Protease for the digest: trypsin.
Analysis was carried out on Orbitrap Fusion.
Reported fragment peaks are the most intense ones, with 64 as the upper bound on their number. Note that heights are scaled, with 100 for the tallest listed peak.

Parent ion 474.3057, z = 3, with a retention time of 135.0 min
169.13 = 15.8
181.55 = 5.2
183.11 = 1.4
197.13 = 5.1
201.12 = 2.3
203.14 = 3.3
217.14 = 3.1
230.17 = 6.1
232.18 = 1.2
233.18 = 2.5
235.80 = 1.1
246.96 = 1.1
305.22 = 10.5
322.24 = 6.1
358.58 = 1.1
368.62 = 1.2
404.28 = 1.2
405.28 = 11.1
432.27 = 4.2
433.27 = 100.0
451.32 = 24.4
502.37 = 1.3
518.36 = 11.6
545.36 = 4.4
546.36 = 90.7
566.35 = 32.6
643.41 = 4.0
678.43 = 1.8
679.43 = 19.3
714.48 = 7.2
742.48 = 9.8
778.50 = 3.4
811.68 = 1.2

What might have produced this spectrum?
(+304.21)-QLPVLDK(+304.21) [0.99]

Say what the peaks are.
- y1, 451.32
- y2, 566.35
- y3, 679.43
- y4, 778.50
- b1, 433.27
- b2, 546.36
- b3, 643.41
- b4, 742.48
- a1, 405.28
- a2, 518.36
- a4, 714.48
- int PV-CO, 169.13
- int PV, 197.13
- tag ion, 305.22

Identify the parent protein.
Microtubule-associated protein 1 light chain 3 alpha (Map1lc3a, Q91VR7), residues 43 to 49; number of other genes with the same peptide: 1.

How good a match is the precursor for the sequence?
From the calculated m/z, 474.3055, an error of +0.4 ppm follows.

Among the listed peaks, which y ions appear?
y1, y2, y3 and y4.